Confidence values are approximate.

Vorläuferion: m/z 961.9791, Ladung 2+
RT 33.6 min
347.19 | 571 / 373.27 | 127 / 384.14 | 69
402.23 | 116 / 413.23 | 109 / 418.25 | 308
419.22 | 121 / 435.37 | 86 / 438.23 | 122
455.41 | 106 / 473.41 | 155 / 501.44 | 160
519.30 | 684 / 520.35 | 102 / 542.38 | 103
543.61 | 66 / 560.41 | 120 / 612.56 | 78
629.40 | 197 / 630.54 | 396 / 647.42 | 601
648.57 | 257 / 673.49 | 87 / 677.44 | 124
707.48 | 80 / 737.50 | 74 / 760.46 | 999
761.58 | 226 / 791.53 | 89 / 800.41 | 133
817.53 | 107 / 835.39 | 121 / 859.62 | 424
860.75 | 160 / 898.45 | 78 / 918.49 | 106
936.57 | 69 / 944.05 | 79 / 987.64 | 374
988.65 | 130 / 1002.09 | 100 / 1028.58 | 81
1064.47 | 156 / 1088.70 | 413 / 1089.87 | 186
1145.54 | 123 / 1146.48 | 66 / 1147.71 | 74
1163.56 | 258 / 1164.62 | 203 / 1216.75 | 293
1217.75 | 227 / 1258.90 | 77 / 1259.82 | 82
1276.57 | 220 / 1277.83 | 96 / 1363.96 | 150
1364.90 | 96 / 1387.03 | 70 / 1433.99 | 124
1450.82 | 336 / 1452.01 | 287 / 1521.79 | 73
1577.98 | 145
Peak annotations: 347.19 = y3 | 384.14 = b4-H2O | 402.23 = b4 | 418.25 = y4 | 419.22 = y4 isotope | 501.44 = y5-H2O | 519.30 = y5 | 520.35 = y5 isotope | 542.38 = b6-H2O | 560.41 = b6 | 629.40 = y6-H2O | 647.42 = y6 | 648.57 = y6 isotope | 707.48 = b7 | 760.46 = y7 | 835.39 = b8 | 859.62 = y8 | 860.75 = y8 isotope | 918.49 = b9-H2O | 936.57 = b9 | 987.64 = y9 | 988.65 = y9 isotope | 1064.47 = b10 | 1088.70 = y10 | 1089.87 = y10 isotope | 1145.54 = b11-H2O | 1163.56 = b11 | 1164.62 = b11 isotope | 1216.75 = y11 | 1217.75 = y11 isotope | 1276.57 = b12 | 1450.82 = y13 | 1452.01 = y13 isotope | 1521.79 = y14
Putative IDs:
  ASDQASM(ox)QTQVLQTASLK	confident
Mods: oxidation on M7
Elemental formula: C78H135N23O31S
Precursor mass error: +1.1 ppm
Bond coverage: 12 of 17
Protein: Actin-like protein 7A (Actl7a, Q9QY84)
Position in protein: 22-39
Organism: Mus musculus
Observed mass: 1921.944 Da

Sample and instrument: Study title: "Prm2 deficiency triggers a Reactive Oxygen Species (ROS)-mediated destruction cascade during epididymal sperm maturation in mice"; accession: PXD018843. The sample derives from Mus musculus. The study asks how loss of protamine 2 causes secondary sperm defects in mice. Epididymal sperm proteomes of Prm2-deficient, heterozygous and wild-type males were compared by label-free quantitative proteomics. Digested with trypsin. The instrument was LTQ Orbitrap Elite, and the fragmentation method was CID. Fragments were measured at unit resolution, so match them within 0.5 m/z.